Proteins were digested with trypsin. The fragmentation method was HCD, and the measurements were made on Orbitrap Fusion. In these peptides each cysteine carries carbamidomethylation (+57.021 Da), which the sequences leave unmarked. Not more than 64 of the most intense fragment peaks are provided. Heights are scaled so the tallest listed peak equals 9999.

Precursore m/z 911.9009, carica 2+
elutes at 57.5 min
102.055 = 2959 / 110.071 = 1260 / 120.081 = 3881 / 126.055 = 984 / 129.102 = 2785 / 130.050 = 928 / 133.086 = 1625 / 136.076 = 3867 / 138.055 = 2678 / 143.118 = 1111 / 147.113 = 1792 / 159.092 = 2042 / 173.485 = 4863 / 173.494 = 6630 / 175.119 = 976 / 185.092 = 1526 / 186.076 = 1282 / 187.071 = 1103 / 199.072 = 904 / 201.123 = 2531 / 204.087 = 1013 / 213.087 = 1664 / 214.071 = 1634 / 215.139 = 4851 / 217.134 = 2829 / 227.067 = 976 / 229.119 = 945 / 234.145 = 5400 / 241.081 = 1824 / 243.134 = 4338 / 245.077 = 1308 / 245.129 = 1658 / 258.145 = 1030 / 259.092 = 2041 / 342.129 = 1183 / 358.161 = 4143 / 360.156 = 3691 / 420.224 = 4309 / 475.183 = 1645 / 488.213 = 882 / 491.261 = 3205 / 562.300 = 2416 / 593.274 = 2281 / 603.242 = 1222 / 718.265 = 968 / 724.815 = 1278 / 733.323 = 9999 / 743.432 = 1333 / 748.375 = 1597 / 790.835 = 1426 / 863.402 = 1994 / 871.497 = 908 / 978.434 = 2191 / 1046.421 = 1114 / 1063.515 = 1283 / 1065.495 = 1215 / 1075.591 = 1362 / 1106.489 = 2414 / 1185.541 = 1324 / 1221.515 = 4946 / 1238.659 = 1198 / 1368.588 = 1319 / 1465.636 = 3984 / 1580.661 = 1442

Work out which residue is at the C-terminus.
Residue: lysine (K).

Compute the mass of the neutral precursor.
1821.787 Da, which is the difference m/z − 1.00728 multiplied by 2.

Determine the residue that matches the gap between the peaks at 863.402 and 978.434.
The separation is 115.032, consistent with aspartate (D) at residue mass 115.027.

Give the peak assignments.
733.323 is y12^2 | 234.145 is y2 | 1221.515 is y10 | 215.139 is a2 | 243.134 is b2 | 420.224 is y3 | 358.161 is b3 | 1465.636 is y12 | 120.081 is imm(F) | 360.156 is internal DPF | 491.261 is y4 | 102.055 is imm(E) | 217.134 is internal PF-CO | 129.102 is y1-H2O | 562.300 is y5 | 1106.489 is y9 | 978.434 is y8 | 159.092 is imm(W) | 863.402 is y7 | 147.113 is y1 | 213.087 is internal DP | 245.129 is internal PF | 475.183 is internal DPFD | 748.375 is y6 | 185.092 is internal DP-CO | 1580.661 is y13 | 790.835 is y13^2 | 1368.588 is y11 | 245.077 is internal ED | 724.815 is y12-NH3^2 | 603.242 is internal PFDQD | 342.129 is internal EDP | 227.067 is internal ED-H2O | 718.265 is internal PFDQDD | 488.213 is internal PFDQ

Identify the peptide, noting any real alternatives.
IEDPFDQDDWAAWSK (prob. 99%)

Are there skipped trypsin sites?
No site was missed.